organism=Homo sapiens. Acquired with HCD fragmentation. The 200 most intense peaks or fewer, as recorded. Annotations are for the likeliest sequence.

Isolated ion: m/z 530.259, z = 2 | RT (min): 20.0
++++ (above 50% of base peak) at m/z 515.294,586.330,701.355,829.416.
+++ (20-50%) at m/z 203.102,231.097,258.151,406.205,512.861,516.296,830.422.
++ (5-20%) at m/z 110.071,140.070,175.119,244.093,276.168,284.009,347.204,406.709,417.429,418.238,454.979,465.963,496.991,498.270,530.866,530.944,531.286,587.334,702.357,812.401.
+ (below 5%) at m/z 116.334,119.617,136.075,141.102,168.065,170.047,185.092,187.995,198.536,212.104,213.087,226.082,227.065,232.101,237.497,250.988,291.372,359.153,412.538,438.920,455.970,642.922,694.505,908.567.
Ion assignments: 175.12: y1, 276.17: y2, 347.20: y3, 418.24: y4, 515.29: y5, 258.15: y5 2+, 586.33: y6, 701.36: y7, 829.42: y8, 231.10: b2, 359.15: b3, 498.27: y5-NH3, 406.21: y8-H2O 2+, 213.09: b2-H2O, 203.10: a2, 244.09: int(QD), 232.10: b2 13C, 406.71: y8-H2O 2+ 13C, 516.30: y5 13C, 587.33: y6 13C, 702.36: y7 13C, 830.42: y8 13C
Candidates:
1) TEQDAPAATR	0.99
Modifications: none
Theoretical neutral mass: 1058.4993 Da
Source protein: E3 ubiquitin-protein ligase RNF170 (RNF170, Q96K19)
Species: Homo sapiens
Order not shown by the fragments: T1-E2